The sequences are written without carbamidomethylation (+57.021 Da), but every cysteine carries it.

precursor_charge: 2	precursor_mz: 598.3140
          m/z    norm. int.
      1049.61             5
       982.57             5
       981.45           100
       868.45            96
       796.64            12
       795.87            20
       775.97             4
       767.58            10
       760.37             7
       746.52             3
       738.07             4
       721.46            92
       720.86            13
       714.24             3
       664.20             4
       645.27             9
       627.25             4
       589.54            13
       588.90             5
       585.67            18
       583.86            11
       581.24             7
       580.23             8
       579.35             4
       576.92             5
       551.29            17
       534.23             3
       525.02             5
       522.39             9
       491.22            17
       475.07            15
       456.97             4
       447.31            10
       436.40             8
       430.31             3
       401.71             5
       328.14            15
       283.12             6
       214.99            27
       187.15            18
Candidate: TLLFGLDDSSK
Estimated confidence: secure
Mods: none
Precursor error: +0.2 ppm
Matched intensity: 75%
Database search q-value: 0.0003
Ions assigned:
| m/z | ion |
|---|---|
| 981.45 | y9 |
| 868.45 | y8 |
| 721.46 | y7 |
| 214.99 | b2 |
| 187.15 | a2 |
| 551.29 | y5 |
| 491.22 | y9++ |
| 328.14 | b3 |
| 475.07 | b4 |
| 589.54 | prec-H2O++ |
| 447.31 | a4 |
| 645.27 | b6 |
| 436.40 | y4 |
| 760.37 | b7 |
| 982.57 | y9 M+1 |
| 1049.61 | b10 |
| 664.20 | y6 |
| 627.25 | b6-H2O |
| 534.23 | y5-NH3 |

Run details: The sample derives from Oryza sativa. Conditions of this sample: material: undifferentiated cultured cells; extract: tryptic digest. Peptides were produced with trypsin as the protease. The mass spectrometer used for acquisition was LTQ Orbitrap. Fragments were measured at unit resolution, so match them within 0.5 m/z.